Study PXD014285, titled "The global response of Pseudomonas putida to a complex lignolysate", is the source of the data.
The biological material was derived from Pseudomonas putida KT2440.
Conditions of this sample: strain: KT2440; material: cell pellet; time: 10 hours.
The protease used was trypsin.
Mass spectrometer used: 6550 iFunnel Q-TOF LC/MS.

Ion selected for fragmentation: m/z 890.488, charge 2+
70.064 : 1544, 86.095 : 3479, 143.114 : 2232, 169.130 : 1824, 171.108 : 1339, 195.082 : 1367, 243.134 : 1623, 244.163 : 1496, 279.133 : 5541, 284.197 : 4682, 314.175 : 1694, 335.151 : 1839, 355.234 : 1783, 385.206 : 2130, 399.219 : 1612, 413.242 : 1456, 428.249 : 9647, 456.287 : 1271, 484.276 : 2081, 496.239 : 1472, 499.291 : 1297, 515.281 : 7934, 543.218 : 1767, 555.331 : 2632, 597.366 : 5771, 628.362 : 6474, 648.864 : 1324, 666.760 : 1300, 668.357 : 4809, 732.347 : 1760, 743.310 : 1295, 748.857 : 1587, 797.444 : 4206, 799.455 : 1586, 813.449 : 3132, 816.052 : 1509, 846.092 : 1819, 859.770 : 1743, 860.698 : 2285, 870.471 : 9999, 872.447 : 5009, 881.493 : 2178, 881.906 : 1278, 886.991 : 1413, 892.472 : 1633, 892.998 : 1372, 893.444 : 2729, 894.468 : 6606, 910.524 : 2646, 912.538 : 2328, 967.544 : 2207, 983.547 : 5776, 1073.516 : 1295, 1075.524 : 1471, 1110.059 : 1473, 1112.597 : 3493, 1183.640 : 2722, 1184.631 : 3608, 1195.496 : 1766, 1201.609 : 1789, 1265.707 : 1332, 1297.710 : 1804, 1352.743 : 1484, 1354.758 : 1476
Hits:
1. AVLAELAELGGQISPSPK, probability 0.99
Modifications: none | Chemical formula: C79H134N20O26 | Theoretical neutral mass: 1778.9778 Da | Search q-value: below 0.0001 | Organism: Pseudomonas putida | Observed mass: 1778.961 Da | Stretches of unproven order: A1-L3, G11-Q12, P15-S16, P17-K18
Assignments:
70.064 : 1544 immonium P, 86.095 : 3479 immonium L/I, 143.114 : 2232 ?, 169.130 : 1824 ?, 171.108 : 1339 ?, 195.082 : 1367 ?, 243.134 : 1623 EL internal, 244.163 : 1496 y2, 279.133 : 5541 ?, 284.197 : 4682 b3, 314.175 : 1694 y3-NH3, 335.151 : 1839 ?, 355.234 : 1783 b4, 385.206 : 2130 AELA internal, 399.219 : 1612 ?, 413.242 : 1456 VLAE internal, 428.249 : 9647 y4, 456.287 : 1271 ?, 484.276 : 2081 b5, 496.239 : 1472 ?, 499.291 : 1297 ?, 515.281 : 7934 y5, 543.218 : 1767 ?, 555.331 : 2632 ?, 597.366 : 5771 b6, 628.362 : 6474 y6, 648.864 : 1324 y13^2, 666.760 : 1300 ?, 668.357 : 4809 ?, 732.347 : 1760 ?, 743.310 : 1295 ?, 748.857 : 1587 ?, 797.444 : 4206 b8, 799.455 : 1586 ?, 813.449 : 3132 y8, 816.052 : 1509 ?, 846.092 : 1819 ?, 859.770 : 1743 ?, 860.698 : 2285 ?, 870.471 : 9999 y9, 872.447 : 5009 ?, 881.493 : 2178 parent-H2O^2, 881.906 : 1278 ?, 886.991 : 1413 ?, 892.472 : 1633 ?, 892.998 : 1372 ?, 893.444 : 2729 ?, 894.468 : 6606 ?, 910.524 : 2646 b9, 912.538 : 2328 ?, 967.544 : 2207 b10, 983.547 : 5776 y10, 1073.516 : 1295 ?, 1075.524 : 1471 ?, 1110.059 : 1473 ?, 1112.597 : 3493 y11, 1183.640 : 2722 y12, 1184.631 : 3608 ?, 1195.496 : 1766 ?, 1201.609 : 1789 ?, 1265.707 : 1332 b13, 1297.710 : 1804 ?, 1352.743 : 1484 b14, 1354.758 : 1476 ?